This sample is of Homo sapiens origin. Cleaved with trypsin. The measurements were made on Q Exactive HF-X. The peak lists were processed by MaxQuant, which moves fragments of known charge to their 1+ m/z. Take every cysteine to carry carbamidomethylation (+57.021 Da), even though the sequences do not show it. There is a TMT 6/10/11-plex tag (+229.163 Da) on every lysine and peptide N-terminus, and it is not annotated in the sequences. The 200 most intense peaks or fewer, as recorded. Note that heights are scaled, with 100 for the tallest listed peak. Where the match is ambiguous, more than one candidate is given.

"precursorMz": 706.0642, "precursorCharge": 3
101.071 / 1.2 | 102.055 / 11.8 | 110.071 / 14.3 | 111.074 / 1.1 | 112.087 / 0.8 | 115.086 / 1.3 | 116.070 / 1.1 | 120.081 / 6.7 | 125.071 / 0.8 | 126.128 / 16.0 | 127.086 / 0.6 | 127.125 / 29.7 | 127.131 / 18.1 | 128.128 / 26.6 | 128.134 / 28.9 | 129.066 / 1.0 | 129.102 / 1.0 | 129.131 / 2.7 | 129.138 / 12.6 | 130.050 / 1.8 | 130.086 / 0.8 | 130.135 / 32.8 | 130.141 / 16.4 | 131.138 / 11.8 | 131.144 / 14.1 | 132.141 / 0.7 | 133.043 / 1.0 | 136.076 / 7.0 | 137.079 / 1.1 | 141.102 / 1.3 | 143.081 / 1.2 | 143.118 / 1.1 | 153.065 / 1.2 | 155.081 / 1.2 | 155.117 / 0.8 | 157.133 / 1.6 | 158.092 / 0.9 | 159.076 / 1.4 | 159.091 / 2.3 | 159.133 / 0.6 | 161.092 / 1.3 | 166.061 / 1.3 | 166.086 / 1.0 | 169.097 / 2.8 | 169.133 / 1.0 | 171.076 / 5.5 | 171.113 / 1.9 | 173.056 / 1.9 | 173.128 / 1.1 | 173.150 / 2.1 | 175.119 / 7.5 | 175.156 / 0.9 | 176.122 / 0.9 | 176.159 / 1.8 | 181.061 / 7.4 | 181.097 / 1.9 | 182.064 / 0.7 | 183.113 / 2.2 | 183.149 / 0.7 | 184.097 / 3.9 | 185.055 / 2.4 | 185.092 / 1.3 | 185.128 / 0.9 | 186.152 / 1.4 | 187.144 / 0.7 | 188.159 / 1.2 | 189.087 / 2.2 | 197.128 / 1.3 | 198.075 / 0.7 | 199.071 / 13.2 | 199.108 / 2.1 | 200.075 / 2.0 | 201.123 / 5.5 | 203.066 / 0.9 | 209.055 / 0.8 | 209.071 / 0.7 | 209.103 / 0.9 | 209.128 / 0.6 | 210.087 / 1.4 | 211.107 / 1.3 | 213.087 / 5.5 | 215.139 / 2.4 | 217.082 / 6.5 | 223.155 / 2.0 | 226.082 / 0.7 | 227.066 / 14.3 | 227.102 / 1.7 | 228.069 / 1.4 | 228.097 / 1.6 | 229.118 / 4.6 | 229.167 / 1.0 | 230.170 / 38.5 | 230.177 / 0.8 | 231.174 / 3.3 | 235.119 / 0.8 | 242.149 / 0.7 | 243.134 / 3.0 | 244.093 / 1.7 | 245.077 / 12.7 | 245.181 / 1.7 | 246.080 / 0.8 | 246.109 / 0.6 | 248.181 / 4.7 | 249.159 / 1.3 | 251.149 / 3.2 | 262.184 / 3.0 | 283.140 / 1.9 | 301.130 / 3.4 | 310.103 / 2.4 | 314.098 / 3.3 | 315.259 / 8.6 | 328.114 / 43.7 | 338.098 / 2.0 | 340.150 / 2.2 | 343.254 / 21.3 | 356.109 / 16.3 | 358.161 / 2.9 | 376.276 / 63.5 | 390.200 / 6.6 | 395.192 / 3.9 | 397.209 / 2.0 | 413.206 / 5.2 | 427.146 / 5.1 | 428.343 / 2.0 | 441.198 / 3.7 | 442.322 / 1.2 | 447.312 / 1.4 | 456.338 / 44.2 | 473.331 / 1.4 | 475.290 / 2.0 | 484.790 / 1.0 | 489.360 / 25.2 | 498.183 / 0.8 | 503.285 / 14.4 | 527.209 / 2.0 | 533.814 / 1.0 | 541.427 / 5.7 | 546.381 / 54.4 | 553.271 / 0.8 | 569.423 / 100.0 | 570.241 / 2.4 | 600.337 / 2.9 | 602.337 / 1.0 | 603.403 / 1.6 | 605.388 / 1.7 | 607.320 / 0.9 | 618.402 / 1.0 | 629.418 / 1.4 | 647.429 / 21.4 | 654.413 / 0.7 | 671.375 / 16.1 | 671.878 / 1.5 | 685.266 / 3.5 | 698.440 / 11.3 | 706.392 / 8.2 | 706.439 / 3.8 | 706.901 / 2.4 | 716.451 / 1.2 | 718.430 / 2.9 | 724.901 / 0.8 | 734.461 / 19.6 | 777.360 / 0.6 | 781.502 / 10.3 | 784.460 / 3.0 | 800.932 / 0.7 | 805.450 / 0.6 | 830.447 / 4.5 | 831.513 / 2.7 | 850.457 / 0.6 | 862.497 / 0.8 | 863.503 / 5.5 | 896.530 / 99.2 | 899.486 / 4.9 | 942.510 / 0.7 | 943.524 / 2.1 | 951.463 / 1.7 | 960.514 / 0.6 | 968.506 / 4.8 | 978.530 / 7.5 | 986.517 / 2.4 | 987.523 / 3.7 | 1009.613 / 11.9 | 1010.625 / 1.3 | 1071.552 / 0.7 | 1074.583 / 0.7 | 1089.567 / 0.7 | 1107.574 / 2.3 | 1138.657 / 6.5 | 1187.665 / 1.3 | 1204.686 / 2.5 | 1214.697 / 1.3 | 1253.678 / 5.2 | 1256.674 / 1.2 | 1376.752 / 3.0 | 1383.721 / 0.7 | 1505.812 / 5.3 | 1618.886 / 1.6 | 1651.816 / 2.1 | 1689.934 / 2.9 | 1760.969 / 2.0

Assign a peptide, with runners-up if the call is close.
ILLPDDIEDESTGLK
How sure: 0.99

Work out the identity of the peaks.
376.276 [y1], 489.360 [y2], 245.181 [y2++], 546.381 [y3], 647.429 [y4], 734.461 [y5], 863.503 [y6], 978.530 [y7], 1107.574 [y8], 343.254 [b1], 456.338 [b2], 569.423 [b3], 781.502 [b5], 896.530 [b6], 1009.613 [b7], 1138.657 [b8], 1253.678 [b9], 629.418 [y4-H2O], 716.451 [y5-H2O], 960.514 [y7-H2O], 1089.567 [y8-H2O], 315.259 [a1], 428.343 [a2], 541.427 [a3], 143.118 [int GL-CO], 159.076 [int TG], 161.092 [int ST-CO], 171.076 [int ST-H2O], 171.113 [int GL], 185.092 [int PD-CO], 189.087 [int ST], 199.071 [int ES-H2O], 201.123 [int DI-CO], 213.087 [int PD], 215.139 [int IE-CO], 217.082 [int ES], 227.066 [int ED-H2O], 228.097 [int STG-H2O], 229.118 [int DI], 243.134 [int IE], 245.077 [int ED], 246.109 [int STG], 328.114 [int PDD], 340.150 [int DIE-H2O], 358.161 [int DIE], 441.198 [int LPDD], 570.241 [int PDDIE], 685.266 [int PDDIED], 102.055 [immonium E], 230.170 [intact tag], 126.128 [reporter], 127.125 [reporter], 127.131 [reporter], 128.128 [reporter], 128.134 [reporter], 129.131 [reporter], 129.138 [reporter], 130.135 [reporter], 130.141 [reporter], 131.138 [reporter], 131.144 [reporter], 132.141 [reporter 13C], 200.075 [int ES-H2O 13C], 228.069 [int ED-H2O 13C], 231.174 [intact tag 13C], 246.080 [int ED 13C], 1010.625 [b7 13C]

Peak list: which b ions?
b1, b2, b3, b5, b6, b7, b8 and b9.

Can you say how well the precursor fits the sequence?
The calculated value is m/z 706.0645, and the resulting error is -0.4 ppm.

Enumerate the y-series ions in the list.
y1, y2, y3, y4, y5, y6, y7 and y8.

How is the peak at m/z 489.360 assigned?
The peak at m/z 489.360 is y2: the last 2 residues (LK), charge 1+.